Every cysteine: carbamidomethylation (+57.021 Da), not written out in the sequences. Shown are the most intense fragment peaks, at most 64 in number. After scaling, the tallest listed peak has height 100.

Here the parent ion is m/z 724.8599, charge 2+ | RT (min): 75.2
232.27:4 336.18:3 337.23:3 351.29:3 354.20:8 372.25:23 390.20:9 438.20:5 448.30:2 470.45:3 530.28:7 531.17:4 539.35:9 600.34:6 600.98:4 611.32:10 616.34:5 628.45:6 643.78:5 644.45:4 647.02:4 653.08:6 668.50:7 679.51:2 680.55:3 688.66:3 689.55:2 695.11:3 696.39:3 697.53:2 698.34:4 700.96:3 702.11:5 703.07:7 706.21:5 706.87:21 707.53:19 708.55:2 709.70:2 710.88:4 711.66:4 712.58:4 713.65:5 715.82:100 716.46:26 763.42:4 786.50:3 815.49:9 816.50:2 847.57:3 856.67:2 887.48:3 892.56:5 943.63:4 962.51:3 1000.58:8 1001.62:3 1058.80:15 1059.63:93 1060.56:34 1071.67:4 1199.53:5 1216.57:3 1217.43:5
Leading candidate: SGSGTPFFETSLGR(+6.02)
Chance of being right: 99%
Other candidates: none
Molecular formula: C57[13C]6H95N17O22
Calculated monoisotopic mass: 1447.7039 Da
Precursor error: +0.9 ppm
Explained intensity: 55%
Bond coverage: 8 of 13
Protein: ISWI one complex protein 2 (IOC2, Q12072)
Taxon: Saccharomyces cerevisiae
Observed mass: 1447.705 Da
Ion assignments:
- b3+, 232.27
- y3+, 351.29
- b5-H2O+, 372.25
- b5+, 390.20
- y4+, 438.20
- y9++, 530.28
- y5+, 539.35
- b7-H2O+, 616.34
- y6+, 668.50
- precursor-H2O++, 715.82
- b8-H2O+, 763.42
- y7+, 815.49
- y7+ iso1, 816.50
- y8+, 962.51
- y9+, 1059.63
- y9+ iso1, 1060.56

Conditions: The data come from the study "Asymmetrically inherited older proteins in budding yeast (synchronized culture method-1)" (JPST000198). The sample was obtained from Saccharomyces cerevisiae. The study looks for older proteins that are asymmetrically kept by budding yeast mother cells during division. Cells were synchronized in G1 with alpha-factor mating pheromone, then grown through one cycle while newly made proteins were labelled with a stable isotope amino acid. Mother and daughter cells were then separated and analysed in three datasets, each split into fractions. Peptides were generated by digestion with trypsin. Instrument used: LTQ Orbitrap. Fragment tolerance: 0.5 m/z.